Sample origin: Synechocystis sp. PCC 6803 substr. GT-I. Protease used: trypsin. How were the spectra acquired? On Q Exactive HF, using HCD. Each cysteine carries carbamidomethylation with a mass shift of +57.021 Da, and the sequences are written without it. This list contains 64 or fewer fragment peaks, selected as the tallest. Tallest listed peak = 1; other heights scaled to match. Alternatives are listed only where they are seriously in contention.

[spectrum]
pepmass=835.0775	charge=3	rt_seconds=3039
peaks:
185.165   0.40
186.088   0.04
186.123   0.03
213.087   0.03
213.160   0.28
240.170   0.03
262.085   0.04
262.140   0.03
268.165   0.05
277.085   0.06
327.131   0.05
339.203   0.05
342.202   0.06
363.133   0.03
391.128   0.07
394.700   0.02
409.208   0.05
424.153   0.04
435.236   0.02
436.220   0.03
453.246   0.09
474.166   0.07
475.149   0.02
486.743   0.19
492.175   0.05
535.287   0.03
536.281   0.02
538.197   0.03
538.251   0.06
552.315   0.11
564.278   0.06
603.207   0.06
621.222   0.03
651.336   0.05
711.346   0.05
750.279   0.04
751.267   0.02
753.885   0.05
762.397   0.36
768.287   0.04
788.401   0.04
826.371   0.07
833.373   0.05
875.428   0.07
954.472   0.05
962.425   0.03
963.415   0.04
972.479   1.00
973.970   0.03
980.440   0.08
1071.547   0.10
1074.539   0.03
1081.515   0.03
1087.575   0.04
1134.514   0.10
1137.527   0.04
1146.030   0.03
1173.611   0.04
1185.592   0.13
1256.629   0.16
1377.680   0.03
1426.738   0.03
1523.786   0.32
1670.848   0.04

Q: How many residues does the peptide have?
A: Peptide length = 22 residues.

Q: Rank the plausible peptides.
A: LVETNM[+15.9949]EFPGLANVPSHLEFDK [very high, 99%]

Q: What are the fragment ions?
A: 972.479 -> y8, 185.165 -> a2, 762.397 -> y14^2, 1523.786 -> y14, 213.160 -> b2, 486.743 -> y8^2, 1256.629 -> y11, 1185.592 -> y10, 552.315 -> internal PGLANV, 1071.547 -> y9, 1134.514 -> b10, 453.246 -> internal PGLAN, 980.440 -> b8, 875.428 -> y7, 391.128 -> internal NM[+15.9949]E, 538.251 -> y4, 342.202 -> b3, 277.085 -> internal M[+15.9949]E, 564.278 -> internal PSHLE, 492.175 -> internal ETNM[+15.9949], 409.208 -> y3, 268.165 -> internal PGL, 651.336 -> y5, 753.885 -> y14-NH3^2, 711.346 -> internal PSHLEF, 833.373 -> b7, 954.472 -> y8-H2O, 339.203 -> internal PGLA, 424.153 -> internal M[+15.9949]EF, 788.401 -> y6, 1137.527 -> y20-NH3^2, 186.088 -> internal AN, 963.415 -> b8-NH3, 262.085 -> internal NM[+15.9949], 1670.848 -> y15, 1426.738 -> y13, 262.140 -> y2, 1081.515 -> y19^2, 538.197 -> internal NM[+15.9949]EF, 962.425 -> b8-H2O, 973.970 -> y17^2, 1146.030 -> y20^2, 363.133 -> internal TNM[+15.9949], 394.700 -> y6^2, 435.236 -> internal PSHL, 536.281 -> y9^2